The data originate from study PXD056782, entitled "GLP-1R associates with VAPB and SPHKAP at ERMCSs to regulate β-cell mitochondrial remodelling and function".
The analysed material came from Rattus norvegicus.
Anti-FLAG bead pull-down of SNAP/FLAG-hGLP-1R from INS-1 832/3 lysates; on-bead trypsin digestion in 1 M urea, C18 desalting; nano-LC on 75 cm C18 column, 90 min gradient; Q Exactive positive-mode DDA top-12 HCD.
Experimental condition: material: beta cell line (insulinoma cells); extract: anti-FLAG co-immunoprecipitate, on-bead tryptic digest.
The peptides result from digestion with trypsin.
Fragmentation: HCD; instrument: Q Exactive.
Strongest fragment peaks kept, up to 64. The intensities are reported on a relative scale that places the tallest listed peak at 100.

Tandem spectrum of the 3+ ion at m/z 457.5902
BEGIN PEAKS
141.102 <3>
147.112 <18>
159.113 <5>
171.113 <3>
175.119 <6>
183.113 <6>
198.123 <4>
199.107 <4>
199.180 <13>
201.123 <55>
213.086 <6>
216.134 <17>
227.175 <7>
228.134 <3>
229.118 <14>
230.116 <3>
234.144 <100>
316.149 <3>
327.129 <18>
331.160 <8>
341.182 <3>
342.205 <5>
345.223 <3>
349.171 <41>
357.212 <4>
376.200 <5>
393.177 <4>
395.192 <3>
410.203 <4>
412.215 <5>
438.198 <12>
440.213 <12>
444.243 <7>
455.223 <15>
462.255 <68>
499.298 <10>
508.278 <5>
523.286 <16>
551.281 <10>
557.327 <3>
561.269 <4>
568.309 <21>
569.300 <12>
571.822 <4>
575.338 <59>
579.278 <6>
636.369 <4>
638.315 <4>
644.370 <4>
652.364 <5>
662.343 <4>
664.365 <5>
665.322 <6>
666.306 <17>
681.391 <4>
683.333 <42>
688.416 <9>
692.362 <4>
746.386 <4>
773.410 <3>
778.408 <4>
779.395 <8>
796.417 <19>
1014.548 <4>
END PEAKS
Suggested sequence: DIKPDNLLLDSK
Estimated probability: 0.99
Theoretical neutral mass: 1369.7453 Da | Error: +2.5 ppm | Bonds covered: 8 of 11 | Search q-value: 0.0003 | Protein: non-specific serine/threonine protein kinase (Stk38, A0A8I6GKQ3) | Protein positions: 346-357 | Species: Rattus norvegicus | Measured neutral mass: 1369.749 Da | Stretches of unproven order: D1-I2, P4-N6
Assignments: {"y1": 147.112, "internal-LL-CO": 199.180, "a2": 201.123, "internal-PD": 213.086, "y2-H2O": 216.134, "internal-LL": 227.175, "internal-NL": 228.134, "b2": 229.118, "y2": 234.144, "internal-LDS": 316.149, "internal-PDN": 327.129, "y3-H2O": 331.160, "internal-KPD": 341.182, "y3": 349.171, "b3": 357.212, "internal-PDNL": 440.213, "y4-H2O": 444.243, "internal-KPDN": 455.223, "y4": 462.255, "b5-H2O": 551.281, "y5-H2O": 557.327, "y10 2+": 571.822, "y5": 575.338, "b6-H2O": 665.322, "b6-NH3": 666.306, "b6": 683.333, "y6": 688.416, "b7-H2O": 778.408, "b7-NH3": 779.395, "b7": 796.417, "y9": 1014.548}